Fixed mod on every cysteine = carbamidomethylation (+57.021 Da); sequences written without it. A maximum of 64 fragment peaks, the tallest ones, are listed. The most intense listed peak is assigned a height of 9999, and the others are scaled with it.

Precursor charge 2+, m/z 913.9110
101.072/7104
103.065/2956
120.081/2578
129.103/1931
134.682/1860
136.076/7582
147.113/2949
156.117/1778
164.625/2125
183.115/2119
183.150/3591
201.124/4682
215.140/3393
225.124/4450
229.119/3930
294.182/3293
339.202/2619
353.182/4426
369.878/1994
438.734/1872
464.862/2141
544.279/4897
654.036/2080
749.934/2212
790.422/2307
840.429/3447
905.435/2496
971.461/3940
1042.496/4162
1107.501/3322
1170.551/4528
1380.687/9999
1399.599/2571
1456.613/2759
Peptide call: ELQGYESN(+0.98)DFVSYFK (98%)
Mods: deamidation on N8
Elemental formula: C84H115N17O29
Monoisotopic mass: 1825.8047 Da
Precursor error: +1.5 ppm
Matched intensity: 47%
Bonds covered: 8 of 14
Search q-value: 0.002
From protein: Scinderin (SCIN, Q9Y6U3)
Location: 98-112
Peak identities:
101.072/7104 <Q immonium>
103.065/2956 <?>
120.081/2578 <F immonium>
129.103/1931 <y1-H2O>
134.682/1860 <?>
136.076/7582 <Y immonium>
147.113/2949 <y1>
156.117/1778 <?>
164.625/2125 <?>
183.115/2119 <?>
183.150/3591 <?>
201.124/4682 <?>
215.140/3393 <a2>
225.124/4450 <b2-H2O>
229.119/3930 <?>
294.182/3293 <y2>
339.202/2619 <?>
353.182/4426 <b3-H2O>
369.878/1994 <?>
438.734/1872 <?>
464.862/2141 <?>
544.279/4897 <y4>
654.036/2080 <?>
749.934/2212 <?>
790.422/2307 <y6>
840.429/3447 <?>
905.435/2496 <y7>
971.461/3940 <?>
1042.496/4162 <?>
1107.501/3322 <y9>
1170.551/4528 <?>
1380.687/9999 <?>
1399.599/2571 <y11>
1456.613/2759 <y12>

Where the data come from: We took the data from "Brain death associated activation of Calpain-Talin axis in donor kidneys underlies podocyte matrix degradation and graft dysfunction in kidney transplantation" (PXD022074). Sample source (organism): Homo sapiens. Conditions of this sample: run type: fraction series; material: kidney cortex biopsy, pooled; fraction: gel slice 09. Digestion: trypsin. Mass spectrometer: Q Exactive HF.